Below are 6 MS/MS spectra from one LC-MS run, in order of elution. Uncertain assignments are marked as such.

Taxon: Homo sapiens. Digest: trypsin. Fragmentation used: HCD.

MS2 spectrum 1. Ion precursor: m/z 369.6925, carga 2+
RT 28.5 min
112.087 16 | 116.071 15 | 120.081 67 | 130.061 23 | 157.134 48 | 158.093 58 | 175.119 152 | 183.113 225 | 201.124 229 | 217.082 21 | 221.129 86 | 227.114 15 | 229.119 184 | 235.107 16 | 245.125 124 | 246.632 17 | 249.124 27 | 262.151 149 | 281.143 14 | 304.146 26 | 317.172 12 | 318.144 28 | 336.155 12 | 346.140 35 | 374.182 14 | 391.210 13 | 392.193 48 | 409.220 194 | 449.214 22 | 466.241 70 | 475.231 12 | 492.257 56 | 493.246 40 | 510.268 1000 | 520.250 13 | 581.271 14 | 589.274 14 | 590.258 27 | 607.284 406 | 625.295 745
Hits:
- LDTFSR [99%]
Organism: Homo sapiens
Order not shown by the fragments: none
Matched peaks:
112.087 16 imm. R-NH3 | 116.071 15 none | 120.081 67 imm. F | 130.061 23 none | 157.134 48 none | 158.093 58 y1-NH3 | 175.119 152 y1 | 183.113 225 none | 201.124 229 a2 | 217.082 21 internal-DT | 221.129 86 internal-TF-CO | 227.114 15 none | 229.119 184 b2 | 235.107 16 internal-FS | 245.125 124 y2-NH3 | 246.632 17 y4-H2O++ | 249.124 27 internal-TF | 262.151 149 y2 | 281.143 14 none | 304.146 26 y5-H2O++ | 317.172 12 none | 318.144 28 internal-TFS-H2O | 336.155 12 internal-TFS | 346.140 35 none | 374.182 14 none | 391.210 13 y3-H2O | 392.193 48 y3-NH3 | 409.220 194 y3 | 449.214 22 none | 466.241 70 none | 475.231 12 none | 492.257 56 y4-H2O | 493.246 40 y4-NH3 | 510.268 1000 y4 | 520.250 13 none | 581.271 14 none | 589.274 14 none | 590.258 27 none | 607.284 406 y5-H2O | 625.295 745 y5

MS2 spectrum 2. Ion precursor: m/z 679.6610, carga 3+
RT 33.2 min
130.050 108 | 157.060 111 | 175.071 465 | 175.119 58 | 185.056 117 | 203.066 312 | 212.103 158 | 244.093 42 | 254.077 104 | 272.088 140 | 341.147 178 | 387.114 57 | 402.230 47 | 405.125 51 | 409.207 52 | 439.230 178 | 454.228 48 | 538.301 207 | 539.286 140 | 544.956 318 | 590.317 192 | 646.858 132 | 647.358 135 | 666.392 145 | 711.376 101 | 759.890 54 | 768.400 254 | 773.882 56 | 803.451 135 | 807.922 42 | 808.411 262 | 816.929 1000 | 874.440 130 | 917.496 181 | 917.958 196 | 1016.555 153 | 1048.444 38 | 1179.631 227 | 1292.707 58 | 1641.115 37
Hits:
- DSSDPNELYVNHKVYTR [99%]
Organism: Homo sapiens
Order not shown by the fragments: D1-S2, Y15-T16
Matched peaks:
130.050 108 none | 157.060 111 none | 175.071 465 a2 | 175.119 58 y1 | 185.056 117 b2-H2O | 203.066 312 b2 | 212.103 158 internal-PN | 244.093 42 internal-NE | 254.077 104 none | 272.088 140 b3-H2O | 341.147 178 internal-PNE | 387.114 57 b4-H2O | 402.230 47 y6++ | 405.125 51 b4 | 409.207 52 none | 439.230 178 y3 | 454.228 48 internal-PNEL | 538.301 207 y4 | 539.286 140 none | 544.956 318 none | 590.317 192 y9++ | 646.858 132 y10++ | 647.358 135 y10++ isotope | 666.392 145 y5 | 711.376 101 y11++ | 759.890 54 y12-NH3++ | 768.400 254 y12++ | 773.882 56 none | 803.451 135 y6 | 807.922 42 y13-H2O++ | 808.411 262 y13-NH3++ | 816.929 1000 y13++ | 874.440 130 y14++ | 917.496 181 y7 | 917.958 196 y15++ | 1016.555 153 y8 | 1048.444 38 none | 1179.631 227 y9 | 1292.707 58 y10 | 1641.115 37 none

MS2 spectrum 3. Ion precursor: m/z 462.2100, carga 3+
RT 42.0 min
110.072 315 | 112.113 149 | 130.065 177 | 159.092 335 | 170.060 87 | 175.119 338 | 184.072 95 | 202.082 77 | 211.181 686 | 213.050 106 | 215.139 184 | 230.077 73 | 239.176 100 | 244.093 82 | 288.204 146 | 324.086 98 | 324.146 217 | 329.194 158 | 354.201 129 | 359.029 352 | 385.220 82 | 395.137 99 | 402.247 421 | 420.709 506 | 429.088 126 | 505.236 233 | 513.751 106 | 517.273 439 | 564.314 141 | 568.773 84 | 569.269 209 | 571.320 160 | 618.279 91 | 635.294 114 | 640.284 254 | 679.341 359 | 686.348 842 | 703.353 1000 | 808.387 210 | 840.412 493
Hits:
- NDQWHWDNIR as its M+1 isotope [85%]
- anything else [15%]
Organism: Homo sapiens
Order not shown by the fragments: none
Matched peaks:
110.072 315 imm. H | 112.113 149 none | 130.065 177 none | 159.092 335 imm. W | 170.060 87 none | 175.119 338 y1 | 184.072 95 none | 202.082 77 a2 | 211.181 686 none | 213.050 106 b2-NH3 | 215.139 184 none | 230.077 73 b2 | 239.176 100 none | 244.093 82 internal-DQ | 288.204 146 y2 | 324.086 98 none | 324.146 217 internal-WH | 329.194 158 none | 354.201 129 none | 359.029 352 none | 385.220 82 y3-NH3 | 395.137 99 none | 402.247 421 y3 | 420.709 506 y6++ | 429.088 126 none | 505.236 233 y7-NH3++ | 513.751 106 y7++ | 517.273 439 y4 | 564.314 141 none | 568.773 84 y8-H2O++ | 569.269 209 y8-NH3++ | 571.320 160 none | 618.279 91 none | 635.294 114 y9++ | 640.284 254 none | 679.341 359 none | 686.348 842 none | 703.353 1000 y5 | 808.387 210 none | 840.412 493 y6

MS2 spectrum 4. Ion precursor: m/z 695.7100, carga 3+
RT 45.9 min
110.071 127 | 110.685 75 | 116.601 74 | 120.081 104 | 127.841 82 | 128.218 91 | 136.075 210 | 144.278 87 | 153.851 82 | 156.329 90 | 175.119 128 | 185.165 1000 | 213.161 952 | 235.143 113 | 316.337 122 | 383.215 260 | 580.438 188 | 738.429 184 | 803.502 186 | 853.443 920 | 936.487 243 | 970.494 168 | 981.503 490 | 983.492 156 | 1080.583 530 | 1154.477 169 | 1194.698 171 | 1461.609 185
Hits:
- VLVYNNTSIVQDEILAHR as its M+1 isotope [90%]
Organism: Homo sapiens
Order not shown by the fragments: V1-L2, V3-I9, V10-D12, E13-L15, A16-H17
Matched peaks:
110.071 127 imm. H | 110.685 75 none | 116.601 74 none | 120.081 104 none | 127.841 82 none | 128.218 91 none | 136.075 210 imm. Y | 144.278 87 none | 153.851 82 none | 156.329 90 none | 175.119 128 y1 | 185.165 1000 a2 | 213.161 952 b2 | 235.143 113 none | 316.337 122 none | 383.215 260 y3 | 580.438 188 none | 738.429 184 y6 | 803.502 186 none | 853.443 920 none | 936.487 243 y16++ | 970.494 168 none | 981.503 490 none | 983.492 156 none | 1080.583 530 y9 | 1154.477 169 none | 1194.698 171 none | 1461.609 185 none

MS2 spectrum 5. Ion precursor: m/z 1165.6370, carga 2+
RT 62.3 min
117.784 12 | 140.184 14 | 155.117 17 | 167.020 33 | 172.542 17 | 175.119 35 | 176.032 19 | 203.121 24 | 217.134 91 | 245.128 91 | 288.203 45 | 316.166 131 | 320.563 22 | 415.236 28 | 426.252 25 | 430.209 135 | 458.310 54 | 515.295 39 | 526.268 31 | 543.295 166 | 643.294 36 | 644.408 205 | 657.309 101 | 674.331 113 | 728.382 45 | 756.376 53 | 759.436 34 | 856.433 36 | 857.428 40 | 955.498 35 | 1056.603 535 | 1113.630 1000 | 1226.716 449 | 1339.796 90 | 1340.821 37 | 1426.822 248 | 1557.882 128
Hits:
- VMPFANLMSLLGPSIDSVAVLR [99%]
Organism: Homo sapiens
Order not shown by the fragments: V1-L7, P13-I15, S17-V18, A19-V20
Matched peaks:
117.784 12 none | 140.184 14 none | 155.117 17 none | 167.020 33 none | 172.542 17 none | 175.119 35 y1 | 176.032 19 none | 203.121 24 a2 | 217.134 91 internal-PF-CO | 245.128 91 internal-PF | 288.203 45 y2 | 316.166 131 internal-PFA | 320.563 22 none | 415.236 28 none | 426.252 25 none | 430.209 135 internal-PFAN | 458.310 54 y4 | 515.295 39 none | 526.268 31 none | 543.295 166 internal-PFANL | 643.294 36 b6-NH3 | 644.408 205 y6 | 657.309 101 none | 674.331 113 internal-PFANLM | 728.382 45 none | 756.376 53 b7-NH3 | 759.436 34 y7 | 856.433 36 none | 857.428 40 none | 955.498 35 none | 1056.603 535 y10 | 1113.630 1000 y11 | 1226.716 449 y12 | 1339.796 90 y13 | 1340.821 37 none | 1426.822 248 y14 | 1557.882 128 y15

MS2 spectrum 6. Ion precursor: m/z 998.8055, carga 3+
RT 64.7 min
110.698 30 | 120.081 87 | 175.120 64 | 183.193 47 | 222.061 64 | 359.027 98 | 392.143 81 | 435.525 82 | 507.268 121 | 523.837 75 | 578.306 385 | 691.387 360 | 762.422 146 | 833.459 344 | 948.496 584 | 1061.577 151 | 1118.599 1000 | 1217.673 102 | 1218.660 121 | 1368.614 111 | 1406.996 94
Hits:
- VDVVHMDENSLEFDM(ox)VGIDAAIANAFR [80%]
- VDVVHM(ox)DENSLEFDMVGIDAAIANAFR [10%]
Organism: Homo sapiens
Matched peaks under the best match:
110.698 30 none | 120.081 87 imm. F | 175.120 64 y1 | 183.193 47 none | 222.061 64 none | 359.027 98 none | 392.143 81 internal-EFD | 435.525 82 none | 507.268 121 y4 | 523.837 75 none | 578.306 385 y5 | 691.387 360 y6 | 762.422 146 y7 | 833.459 344 y8 | 948.496 584 y9 | 1061.577 151 y10 | 1118.599 1000 y11 | 1217.673 102 y12 | 1218.660 121 none | 1368.614 111 b12 | 1406.996 94 none